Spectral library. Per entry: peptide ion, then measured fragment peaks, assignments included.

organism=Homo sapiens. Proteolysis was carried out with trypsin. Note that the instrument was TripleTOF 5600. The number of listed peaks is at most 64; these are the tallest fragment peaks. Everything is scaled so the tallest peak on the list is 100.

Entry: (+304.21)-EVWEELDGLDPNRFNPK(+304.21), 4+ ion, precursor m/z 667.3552
(102.056 15) "imm(E)"
(110.073 14)
(130.064 15)
(132.075 8)
(136.078 12)
(141.100 11)
(143.104 37)
(145.103 31)
(147.020 63)
(147.108 8)
(158.089 8)
(159.092 44) "imm(W)"
(163.112 10)
(175.122 11)
(183.114 8)
(183.152 11)
(197.129 11)
(201.182 71)
(203.185 11)
(205.190 8)
(215.144 10)
(219.191 45)
(225.125 15)
(229.118 14) "int(LD)"
(241.084 17)
(259.100 15)
(274.687 8) "y2^2"
(286.146 12)
(305.210 26) "tag ion"
(316.127 10) "int(WE)"
(341.016 20)
(351.185 10)
(362.224 8)
(418.297 25)
(433.253 12)
(434.253 89) "b1"
(451.317 56) "y1"
(466.213 8)
(505.341 8)
(515.303 7) "b2-18"
(532.319 11)
(533.325 100) "b2"
(548.365 32) "y2"
(590.334 8)
(602.336 10)
(629.325 20)
(646.874 11)
(675.399 10)
(691.412 11) "a3"
(703.409 18)
(719.399 51) "b3"
(845.488 8)
(848.440 40) "b4"
(855.450 11)
(872.472 21)
(873.458 10)
(909.968 8) "y13^2"
(916.515 7)
(977.476 35) "b5"
(1029.579 9)
(1176.675 49) "y7"
(1262.668 8)
(1461.778 15) "y10"
(1576.859 18) "y11"
Match probability: 0.99

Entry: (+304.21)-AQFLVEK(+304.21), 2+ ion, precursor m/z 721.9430
(141.094 5)
(143.102 7)
(145.104 10)
(159.096 5)
(201.184 18)
(203.183 20)
(205.195 5)
(219.199 11)
(221.196 7)
(223.202 8)
(249.161 3)
(298.166 3)
(304.228 3)
(305.215 3)
(376.241 13)
(405.212 2)
(433.196 3)
(451.315 7) "y1"
(476.313 3) "a2"
(504.299 11) "b2"
(535.312 4)
(536.305 4)
(580.369 5) "y2"
(623.397 4)
(651.376 5) "b3"
(679.436 3) "y3"
(679.487 3)
(694.397 7)
(720.163 3)
(750.374 3)
(764.465 7) "b4"
(784.390 2)
(789.466 2)
(792.513 2) "y4"
(792.573 2)
(863.523 11) "b5"
(899.485 2)
(939.573 2) "y5"
(992.498 2)
(992.589 5) "b6"
(1067.635 3) "y6"
(1068.641 5)
(1138.696 23)
(1139.656 5)
(1222.704 2)
(1224.712 3)
(1266.682 2)
(1279.821 2)
(1296.744 4)
(1297.786 3)
(1299.740 3)
(1442.874 100) "p"
(1579.823 1)
Match probability: 0.99

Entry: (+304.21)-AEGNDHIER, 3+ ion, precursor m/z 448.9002
(102.055 13) "imm(E)"
(103.094 13)
(110.071 93) "imm(H)"
(112.088 14) "imm(R-17)"
(139.087 13)
(141.096 33)
(143.105 47)
(145.107 38)
(147.067 13)
(147.111 17)
(153.108 63)
(157.095 26)
(158.091 16) "y1-17"
(159.103 35)
(161.090 11)
(161.113 10)
(163.098 41)
(165.121 10)
(175.118 99) "y1"
(190.063 12)
(201.185 86)
(202.125 14)
(203.184 46)
(205.192 17)
(209.034 10)
(215.138 16)
(218.058 9)
(219.191 34)
(221.193 14)
(223.155 14)
(223.202 10)
(225.102 10)
(251.154 10)
(253.096 17)
(269.124 9)
(277.658 18) "y4^2"
(286.148 10) "y2-18"
(287.088 9)
(304.162 45) "y2"
(304.227 13)
(305.209 34)
(319.189 16)
(323.225 14)
(343.018 24)
(345.013 10)
(375.176 9)
(376.247 100) "b1"
(398.247 9)
(417.245 83) "y3"
(424.165 10)
(443.214 9) "p-17^3"
(451.312 33)
(477.294 10) "a2"
(505.291 20) "b2"
(514.338 10)
(554.301 55) "y4"
(562.315 13) "b3"
(578.387 13)
(593.404 12)
(595.373 10)
(669.329 11) "y5"
(695.506 21)
(735.406 10)
(791.383 20) "b5"
Match probability: 0.99

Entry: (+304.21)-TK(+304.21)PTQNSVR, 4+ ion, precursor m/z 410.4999
(110.073 27)
(130.091 10)
(136.079 15)
(139.089 11)
(141.097 37)
(143.102 40)
(145.103 58)
(146.110 10)
(147.109 29)
(149.118 14)
(153.110 78)
(157.098 11)
(158.085 58)
(159.106 41)
(160.089 46)
(161.110 18)
(162.097 30)
(163.103 44)
(165.117 17)
(166.102 17)
(171.111 14)
(175.120 52) "y1"
(176.119 12)
(181.634 9)
(185.085 10)
(187.131 10)
(188.155 13)
(201.184 100)
(203.187 25)
(205.188 14)
(212.108 10)
(219.192 45)
(221.195 15)
(223.204 14)
(230.117 8)
(235.124 12)
(246.161 10)
(272.174 15)
(274.192 10) "y2"
(304.225 11)
(305.212 46) "tag ion"
(323.220 10)
(361.223 33) "y3"
(362.245 41)
(388.250 54)
(405.279 17)
(405.784 21)
(406.263 20) "b1"
(434.251 24)
(451.316 39)
(458.246 12) "y4-17"
(475.261 42) "y4"
(508.344 11)
(533.315 8)
(534.331 11)
(586.299 13) "y5-17"
(603.335 23) "y5"
(604.321 16)
(620.375 8)
(704.379 21) "y6"
(714.355 12)
(801.414 12) "y7"
(838.558 57) "b2"
(1228.772 17)
Match probability: 0.99

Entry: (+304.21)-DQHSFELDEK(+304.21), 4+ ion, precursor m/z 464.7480
(102.055 18) "imm(E)"
(110.072 71) "imm(H)"
(129.103 9)
(130.087 7)
(136.075 13)
(139.084 10)
(141.097 17)
(143.103 26)
(145.105 33)
(147.110 22)
(158.092 9)
(159.098 14)
(161.111 12)
(162.093 8)
(163.106 15)
(165.118 8)
(175.116 14)
(181.062 6)
(185.053 6)
(187.125 8)
(188.109 7)
(197.135 6)
(201.181 100)
(203.186 32)
(205.191 22)
(207.113 11)
(215.124 8)
(217.088 10)
(219.194 52)
(221.193 19)
(223.200 14)
(245.074 10)
(249.117 6)
(258.143 8)
(304.224 6)
(305.210 54) "tag ion"
(322.240 10)
(323.219 17)
(329.184 6)
(343.182 10) "b3^2"
(362.237 9)
(376.248 8)
(387.196 6)
(418.299 8)
(420.242 53) "b1"
(434.251 6)
(437.238 12)
(440.281 10)
(442.263 9)
(446.231 6)
(451.317 87) "y1"
(524.758 23) "b6^2"
(525.249 9)
(548.296 41) "b2"
(549.286 6)
(562.311 14)
(564.384 10)
(580.356 9) "y2"
(685.349 6) "b3"
(737.504 21)
(754.379 17) "b4-18"
(772.388 16) "b4"
(772.393 7)
(927.553 8)
Match probability: 0.99